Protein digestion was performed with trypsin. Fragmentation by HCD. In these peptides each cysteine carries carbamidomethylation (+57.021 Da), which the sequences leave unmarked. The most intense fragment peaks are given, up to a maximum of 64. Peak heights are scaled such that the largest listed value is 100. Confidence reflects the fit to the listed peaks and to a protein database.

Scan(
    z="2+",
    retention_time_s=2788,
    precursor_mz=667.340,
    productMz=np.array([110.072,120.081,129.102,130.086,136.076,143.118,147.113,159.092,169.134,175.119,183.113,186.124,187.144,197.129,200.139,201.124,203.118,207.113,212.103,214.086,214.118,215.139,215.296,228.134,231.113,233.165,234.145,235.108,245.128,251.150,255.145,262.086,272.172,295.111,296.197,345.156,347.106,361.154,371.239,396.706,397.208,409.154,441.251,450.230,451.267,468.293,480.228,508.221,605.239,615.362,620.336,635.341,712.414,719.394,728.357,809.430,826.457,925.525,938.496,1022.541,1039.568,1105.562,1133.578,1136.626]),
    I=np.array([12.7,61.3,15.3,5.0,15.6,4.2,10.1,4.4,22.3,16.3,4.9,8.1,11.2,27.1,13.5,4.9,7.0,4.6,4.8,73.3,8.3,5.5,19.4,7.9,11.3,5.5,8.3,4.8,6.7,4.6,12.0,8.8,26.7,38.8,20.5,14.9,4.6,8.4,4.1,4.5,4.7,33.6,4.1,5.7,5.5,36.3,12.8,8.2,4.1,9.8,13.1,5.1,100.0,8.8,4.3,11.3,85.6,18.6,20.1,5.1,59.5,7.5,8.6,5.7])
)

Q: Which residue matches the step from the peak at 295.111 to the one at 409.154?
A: That is a gap of 114.043, so it matches asparagine (N) (residue mass 114.043).

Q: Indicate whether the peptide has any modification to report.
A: Yes. Mods: oxidation on M2.

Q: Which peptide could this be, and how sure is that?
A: FM[Oxidation]NVNPFPVPR [0.99]

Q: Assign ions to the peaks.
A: [(175.119, "y1"), (272.172, "y2"), (371.239, "y3"), (468.293, "y4"), (615.362, "y5"), (712.414, "y6"), (826.457, "y7"), (925.525, "y8"), (1039.568, "y9"), (295.111, "b2"), (409.154, "b3"), (508.221, "b4"), (255.145, "y2-NH3"), (451.267, "y4-NH3"), (809.430, "y7-NH3"), (1022.541, "y9-NH3"), (231.113, "b2-CH4SO"), (345.156, "b3-CH4SO"), (605.239, "b5-NH3"), (480.228, "a4"), (635.341, "precursor-CH4SO++"), (169.134, "int PV-CO"), (186.124, "int NV-CO"), (197.129, "int PV"), (212.103, "int NP"), (214.118, "int NV"), (245.128, "int PF"), (262.086, "int M[Oxidation]N"), (361.154, "int M[Oxidation]NV"), (441.251, "int PFPV"), (120.081, "immonium F")]

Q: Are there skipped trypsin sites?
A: Missed cleavages: none.

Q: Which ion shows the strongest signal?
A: m/z 712.414 = y6; the last 6 residues (PFPVPR), charge 1+.

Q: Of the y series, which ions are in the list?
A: y1, y2, y3, y4, y5, y6, y7, y8 and y9.